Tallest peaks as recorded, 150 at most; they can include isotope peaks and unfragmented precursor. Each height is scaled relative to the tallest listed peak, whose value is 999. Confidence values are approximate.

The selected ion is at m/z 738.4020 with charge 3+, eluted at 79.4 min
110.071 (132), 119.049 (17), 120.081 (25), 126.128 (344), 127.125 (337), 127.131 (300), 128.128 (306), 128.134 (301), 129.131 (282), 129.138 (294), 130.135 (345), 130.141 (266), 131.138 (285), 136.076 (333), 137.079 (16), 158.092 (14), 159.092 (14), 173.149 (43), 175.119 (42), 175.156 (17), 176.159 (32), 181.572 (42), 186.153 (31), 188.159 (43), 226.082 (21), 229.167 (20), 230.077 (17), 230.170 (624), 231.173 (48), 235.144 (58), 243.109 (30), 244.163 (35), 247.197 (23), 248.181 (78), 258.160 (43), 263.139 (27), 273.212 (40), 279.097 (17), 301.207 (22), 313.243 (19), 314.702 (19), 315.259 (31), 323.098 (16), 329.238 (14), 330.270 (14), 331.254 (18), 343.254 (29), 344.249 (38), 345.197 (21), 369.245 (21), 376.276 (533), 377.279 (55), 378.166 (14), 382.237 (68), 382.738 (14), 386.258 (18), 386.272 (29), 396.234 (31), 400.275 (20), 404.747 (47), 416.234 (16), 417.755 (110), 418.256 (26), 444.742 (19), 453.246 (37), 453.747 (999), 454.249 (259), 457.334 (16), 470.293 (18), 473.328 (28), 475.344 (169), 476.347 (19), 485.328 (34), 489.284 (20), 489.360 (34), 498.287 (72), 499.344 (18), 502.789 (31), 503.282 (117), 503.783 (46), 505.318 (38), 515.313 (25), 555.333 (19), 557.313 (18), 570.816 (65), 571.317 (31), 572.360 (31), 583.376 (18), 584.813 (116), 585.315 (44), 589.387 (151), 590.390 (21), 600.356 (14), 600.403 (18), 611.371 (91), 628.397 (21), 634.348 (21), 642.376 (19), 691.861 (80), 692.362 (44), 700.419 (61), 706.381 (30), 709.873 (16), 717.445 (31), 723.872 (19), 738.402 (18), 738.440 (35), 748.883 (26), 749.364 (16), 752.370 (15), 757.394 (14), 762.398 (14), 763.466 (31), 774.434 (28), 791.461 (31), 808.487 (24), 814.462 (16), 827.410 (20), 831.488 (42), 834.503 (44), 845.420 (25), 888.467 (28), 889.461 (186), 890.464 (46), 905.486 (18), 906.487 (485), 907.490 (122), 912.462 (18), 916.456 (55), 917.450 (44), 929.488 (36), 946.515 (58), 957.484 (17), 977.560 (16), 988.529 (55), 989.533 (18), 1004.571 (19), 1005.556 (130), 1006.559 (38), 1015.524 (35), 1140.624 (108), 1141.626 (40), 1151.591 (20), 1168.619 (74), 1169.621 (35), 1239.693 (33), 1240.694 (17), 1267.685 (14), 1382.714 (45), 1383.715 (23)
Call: [+229.1629]-RELYDVYVDNQNVK[+229.1629]
Confidence: 0.99
Also possible: nothing close
Formula: C93[13C]8H159N23[15N]2O30; Calculated mass: 2212.1894 Da; Mass error: -2.4 ppm; Explained intensity: 81%; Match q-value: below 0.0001; Species: Mus musculus; Neutral mass: 2212.184 Da
Labelled peaks: 376.276 y1, 475.344 y2, 589.387 y3, 717.445 y4, 831.488 y5, 946.515 y6, 386.272 b1, 515.313 b2, 258.160 b2^2+, 628.397 b3, 314.702 b3^2+, 791.461 b4, 396.234 b4^2+, 906.487 b5, 453.747 b5^2+, 1005.556 b6, 503.282 b6^2+, 1168.619 b7, 584.813 b7^2+, 1267.685 b8, 634.348 b8^2+, 1382.714 b9, 691.861 b9^2+, 748.883 b10^2+, 457.334 y2-18, 572.360 y3-17, 700.419 y4-17, 814.462 y5-17, 929.488 y6-17, 498.287 b2-17, 611.371 b3-17, 774.434 b4-17, 889.461 b5-17, 444.742 b5-18^2+, 988.529 b6-17, 1151.591 b7-17, 600.403 a3, 763.466 a4, 977.560 a6, 1140.624 a7, 1239.693 a8, 738.402 p^3+, 230.077 DN internal, 235.144 VY-28 internal, 243.109 NQ internal, 263.139 VY internal, 279.097 YD internal, 378.166 YDV internal, 136.076 immonium Y, 230.170 whole tag, 126.128 reporter, 127.125 reporter, 127.131 reporter, 128.128 reporter, 128.134 reporter, 129.131 reporter, 129.138 reporter, 130.135 reporter, 130.141 reporter, 131.138 reporter, 137.079 immonium Y isotope, 231.173 whole tag isotope, 377.279 y1 isotope, 454.249 b5^2+ isotope, 476.347 y2 isotope, 503.783 b6^2+ isotope, 585.315 b7^2+ isotope, 590.390 y3 isotope, 692.362 b9^2+ isotope, 890.464 b5-17 isotope, 907.490 b5 isotope, 989.533 b6-17 isotope, 1006.559 b6 isotope, 1141.626 a7 isotope, 1169.621 b7 isotope, 1240.694 a8 isotope, 1383.715 b9 isotope

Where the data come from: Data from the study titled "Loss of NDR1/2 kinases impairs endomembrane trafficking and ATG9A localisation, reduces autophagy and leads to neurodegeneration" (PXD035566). The sample analysed here came from Mus musculus. Protein digestion was performed with trypsin. Tandem mass spectra were obtained on Orbitrap Eclipse by means of HCD fragmentation.